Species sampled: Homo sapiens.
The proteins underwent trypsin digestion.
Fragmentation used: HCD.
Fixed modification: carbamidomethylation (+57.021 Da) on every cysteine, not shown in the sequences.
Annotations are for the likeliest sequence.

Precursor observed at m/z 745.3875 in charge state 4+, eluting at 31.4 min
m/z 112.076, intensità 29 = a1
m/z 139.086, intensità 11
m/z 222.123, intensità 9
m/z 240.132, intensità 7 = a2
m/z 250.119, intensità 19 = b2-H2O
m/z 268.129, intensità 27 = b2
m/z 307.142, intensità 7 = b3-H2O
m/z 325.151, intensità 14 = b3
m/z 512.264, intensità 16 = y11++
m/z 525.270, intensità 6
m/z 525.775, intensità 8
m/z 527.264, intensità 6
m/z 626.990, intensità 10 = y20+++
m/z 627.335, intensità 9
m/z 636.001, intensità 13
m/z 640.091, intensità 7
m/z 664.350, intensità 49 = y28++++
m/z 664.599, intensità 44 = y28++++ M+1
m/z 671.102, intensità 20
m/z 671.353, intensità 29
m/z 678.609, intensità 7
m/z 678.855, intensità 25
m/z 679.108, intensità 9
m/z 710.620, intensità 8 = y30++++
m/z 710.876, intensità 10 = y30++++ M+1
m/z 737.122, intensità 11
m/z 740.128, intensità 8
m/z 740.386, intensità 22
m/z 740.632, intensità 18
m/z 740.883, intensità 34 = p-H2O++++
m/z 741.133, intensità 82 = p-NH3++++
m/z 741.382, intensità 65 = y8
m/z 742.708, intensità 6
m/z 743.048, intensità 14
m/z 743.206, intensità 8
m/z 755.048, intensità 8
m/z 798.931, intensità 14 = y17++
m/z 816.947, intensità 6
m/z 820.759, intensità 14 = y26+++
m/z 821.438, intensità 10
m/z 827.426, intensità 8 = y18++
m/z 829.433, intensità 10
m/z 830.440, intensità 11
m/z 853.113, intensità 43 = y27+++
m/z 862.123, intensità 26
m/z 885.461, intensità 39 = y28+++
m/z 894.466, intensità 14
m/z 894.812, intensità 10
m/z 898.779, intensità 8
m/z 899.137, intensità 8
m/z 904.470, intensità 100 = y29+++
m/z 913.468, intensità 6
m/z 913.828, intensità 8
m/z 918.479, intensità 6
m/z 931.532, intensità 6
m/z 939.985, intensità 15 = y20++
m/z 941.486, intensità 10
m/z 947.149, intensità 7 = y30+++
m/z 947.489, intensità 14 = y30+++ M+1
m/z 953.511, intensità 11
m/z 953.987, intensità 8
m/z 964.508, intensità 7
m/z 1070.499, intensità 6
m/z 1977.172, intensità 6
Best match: [+42.0106]-PQGPPPQGGNKPQGPPPPGKPQGPPAQGGSK (0.90)
PTMs: acetylation on the N-terminus
Elemental formula: C131H204N40O40
Precursor error: +1.7 ppm
Explained intensity: 61%
Measured neutral mass: 2977.521 Da
Residues the ladder does not order: P6-K11, P12-Q13, P15-K20, P21-G23, P24-K31